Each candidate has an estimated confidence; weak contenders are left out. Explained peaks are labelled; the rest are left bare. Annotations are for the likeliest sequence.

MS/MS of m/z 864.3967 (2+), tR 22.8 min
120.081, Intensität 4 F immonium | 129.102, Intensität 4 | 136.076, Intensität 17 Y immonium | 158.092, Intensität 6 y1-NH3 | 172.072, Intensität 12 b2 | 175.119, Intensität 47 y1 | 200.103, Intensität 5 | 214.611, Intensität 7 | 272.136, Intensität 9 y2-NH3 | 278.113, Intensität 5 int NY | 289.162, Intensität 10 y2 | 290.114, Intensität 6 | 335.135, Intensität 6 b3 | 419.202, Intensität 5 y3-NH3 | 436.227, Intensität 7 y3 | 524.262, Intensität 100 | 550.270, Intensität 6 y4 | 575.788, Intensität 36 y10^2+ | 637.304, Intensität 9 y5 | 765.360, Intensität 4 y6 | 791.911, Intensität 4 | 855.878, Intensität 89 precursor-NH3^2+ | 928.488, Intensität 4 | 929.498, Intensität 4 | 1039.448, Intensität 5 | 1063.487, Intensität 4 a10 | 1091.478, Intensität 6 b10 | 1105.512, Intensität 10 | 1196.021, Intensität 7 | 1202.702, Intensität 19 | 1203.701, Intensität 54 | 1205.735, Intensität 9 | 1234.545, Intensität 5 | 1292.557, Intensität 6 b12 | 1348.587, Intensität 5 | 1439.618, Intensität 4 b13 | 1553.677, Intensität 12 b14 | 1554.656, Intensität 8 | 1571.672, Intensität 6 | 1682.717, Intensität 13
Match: GNYNESR(me2)GGQSNFNR
Probability: 50%

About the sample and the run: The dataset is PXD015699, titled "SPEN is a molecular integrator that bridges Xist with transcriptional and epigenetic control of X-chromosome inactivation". Taxon: Mus musculus. Recorded for this sample: material: nuclear extract; extract: GFP-trap immunoprecipitate. Digestion was done with trypsin. Run on Q Exactive HF-X, fragmented with HCD.